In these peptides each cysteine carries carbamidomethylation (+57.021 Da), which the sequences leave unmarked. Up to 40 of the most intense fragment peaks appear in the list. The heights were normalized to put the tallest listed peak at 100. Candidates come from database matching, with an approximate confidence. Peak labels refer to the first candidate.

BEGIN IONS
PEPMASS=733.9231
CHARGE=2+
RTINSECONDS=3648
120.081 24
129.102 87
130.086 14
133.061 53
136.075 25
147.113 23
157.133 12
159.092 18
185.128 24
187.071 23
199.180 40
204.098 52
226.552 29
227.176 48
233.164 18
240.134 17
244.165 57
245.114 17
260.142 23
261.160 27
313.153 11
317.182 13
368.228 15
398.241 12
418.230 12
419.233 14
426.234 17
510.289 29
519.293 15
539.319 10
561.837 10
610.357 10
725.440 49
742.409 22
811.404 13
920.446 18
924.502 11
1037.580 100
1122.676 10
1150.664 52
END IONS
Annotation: 133.061 = y1, 204.098 = y2, 317.182 = y3, 742.409 = y8, 227.176 = b2, 725.440 = b7, 1037.580 = b11, 519.293 = b11++, 1150.664 = b12, 187.071 = y2-NH3, 510.289 = b11-H2O++, 199.180 = a2, 1122.676 = a12, 157.133 = int. IA-CO, 185.128 = int. IA, 240.134 = int. PAA, 260.142 = int. MK, 313.153 = int. PGTG, 368.228 = int. KPAA, 426.234 = int. PGTGI, 539.319 = int. PGTGII
Ranking:
  ILMKPAAPGTGIIAN (confidence 0.90)
Formula: C66H115N17O18S
Error: -0.7 ppm
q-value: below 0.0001
Source protein: Small ribosomal subunit protein uS5 (rpsE, H9UD80)
Position in protein: 98-112
Neutral mass: 1465.832 Da
Peptide ends: one end was not made by the enzyme

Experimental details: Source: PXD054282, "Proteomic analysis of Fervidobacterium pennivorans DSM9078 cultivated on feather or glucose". The sample was taken from Fervidobacterium pennivorans DSM 9078. The sample: strain: DSM 9078; genome: CP003260. Peptides were generated by digestion with trypsin. Instrument for these spectra: Orbitrap Exploris 480.